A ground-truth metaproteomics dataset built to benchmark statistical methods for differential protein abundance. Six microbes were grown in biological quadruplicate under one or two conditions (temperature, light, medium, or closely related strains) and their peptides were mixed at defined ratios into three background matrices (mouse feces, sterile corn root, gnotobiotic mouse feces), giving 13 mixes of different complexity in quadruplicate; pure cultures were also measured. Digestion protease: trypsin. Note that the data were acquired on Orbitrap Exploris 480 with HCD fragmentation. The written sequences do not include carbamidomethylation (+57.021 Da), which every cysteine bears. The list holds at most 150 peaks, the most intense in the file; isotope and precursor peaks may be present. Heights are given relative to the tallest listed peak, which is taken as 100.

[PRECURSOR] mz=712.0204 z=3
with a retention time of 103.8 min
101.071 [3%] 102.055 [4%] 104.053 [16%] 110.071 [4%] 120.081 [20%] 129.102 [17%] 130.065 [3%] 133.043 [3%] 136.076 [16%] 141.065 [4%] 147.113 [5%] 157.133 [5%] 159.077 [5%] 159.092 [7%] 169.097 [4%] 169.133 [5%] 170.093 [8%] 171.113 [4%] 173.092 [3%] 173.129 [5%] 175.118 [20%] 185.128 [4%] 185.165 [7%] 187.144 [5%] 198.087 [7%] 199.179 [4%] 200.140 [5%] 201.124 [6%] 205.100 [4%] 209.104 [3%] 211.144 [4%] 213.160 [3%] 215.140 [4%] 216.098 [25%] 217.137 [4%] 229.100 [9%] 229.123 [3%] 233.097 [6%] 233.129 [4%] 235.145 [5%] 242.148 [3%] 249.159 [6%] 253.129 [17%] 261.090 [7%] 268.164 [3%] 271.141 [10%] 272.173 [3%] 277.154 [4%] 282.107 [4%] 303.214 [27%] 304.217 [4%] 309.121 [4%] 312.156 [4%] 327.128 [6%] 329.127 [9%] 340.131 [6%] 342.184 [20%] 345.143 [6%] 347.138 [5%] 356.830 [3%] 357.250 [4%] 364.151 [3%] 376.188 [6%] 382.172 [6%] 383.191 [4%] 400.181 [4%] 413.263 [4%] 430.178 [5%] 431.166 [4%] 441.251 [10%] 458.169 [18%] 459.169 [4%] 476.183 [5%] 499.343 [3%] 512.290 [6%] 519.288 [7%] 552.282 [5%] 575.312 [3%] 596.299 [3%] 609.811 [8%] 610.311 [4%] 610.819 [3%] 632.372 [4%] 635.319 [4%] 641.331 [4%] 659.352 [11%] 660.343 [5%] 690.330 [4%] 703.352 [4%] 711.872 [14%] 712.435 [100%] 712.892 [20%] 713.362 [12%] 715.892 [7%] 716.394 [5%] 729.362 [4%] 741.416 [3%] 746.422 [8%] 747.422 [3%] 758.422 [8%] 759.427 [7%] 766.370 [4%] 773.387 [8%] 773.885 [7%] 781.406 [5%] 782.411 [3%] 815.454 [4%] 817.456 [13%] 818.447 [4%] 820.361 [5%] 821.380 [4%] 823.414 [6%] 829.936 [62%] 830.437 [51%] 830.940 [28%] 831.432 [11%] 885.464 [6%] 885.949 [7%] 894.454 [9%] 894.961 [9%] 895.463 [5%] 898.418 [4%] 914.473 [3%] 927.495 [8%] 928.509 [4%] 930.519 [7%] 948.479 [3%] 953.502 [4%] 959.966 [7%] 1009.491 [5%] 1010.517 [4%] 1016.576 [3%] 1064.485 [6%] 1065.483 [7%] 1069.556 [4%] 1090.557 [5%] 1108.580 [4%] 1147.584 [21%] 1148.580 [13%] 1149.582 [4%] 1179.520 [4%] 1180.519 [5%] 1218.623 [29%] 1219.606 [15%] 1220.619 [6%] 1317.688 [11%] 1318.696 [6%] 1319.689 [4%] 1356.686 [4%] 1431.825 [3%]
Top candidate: GGTMEPMLVAGCLANITDKR (high, 99%)
Mods: only the fixed ones; Explained intensity: 50%; Bonds covered: 17 of 19; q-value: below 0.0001; Precursor neutral mass: 2133.039 Da
Interpreted peaks: imm(E) (102.055), imm(M) (104.053), imm(C(cam)) (133.043), int GT-H2O (141.065), int LA-CO (157.133), int GT (159.077), int VA (171.113), y1 (175.118), int LA (185.128), int LV-CO (185.165), int IT-CO (187.144), b3-H2O (198.087), int TM-CO (205.100), int LV (213.160), int IT (215.140), b3 (216.098), int PM (229.100), int TM (233.097), int ME (261.090), y2 (303.214), y2 iso1 (304.217), b4-H2O (329.127), int PML (342.184), b4 (347.138), int PMLV (441.251), b5-H2O (458.169), b5-H2O iso1 (459.169), b5 (476.183), int PMLVA (512.290), y4 (519.288), y11(2+) (609.811), y11(2+) iso1 (610.311), y5 (632.372), y12(2+) (659.352), y13(2+) (715.892), y13(2+) iso1 (716.394), y6 (746.422), y6 iso1 (747.422), y14(2+) (781.406), y7 (817.456), y15(2+) (829.936), y15(2+) iso1 (830.437), y15(2+) iso2 (830.940), y16-H2O(2+) (885.464), y16-NH3(2+) (885.949), y16(2+) (894.454), y16(2+) iso1 (894.961), y16(2+) iso2 (895.463), b9-H2O (898.418), y8 (930.519), y17(2+) (959.966), y18(2+) (1010.517), y9 (1090.557), y10 (1147.584), y10 iso1 (1148.580), y10 iso2 (1149.582), y11 (1218.623), y12 (1317.688), y12 iso1 (1318.696), y12 iso2 (1319.689)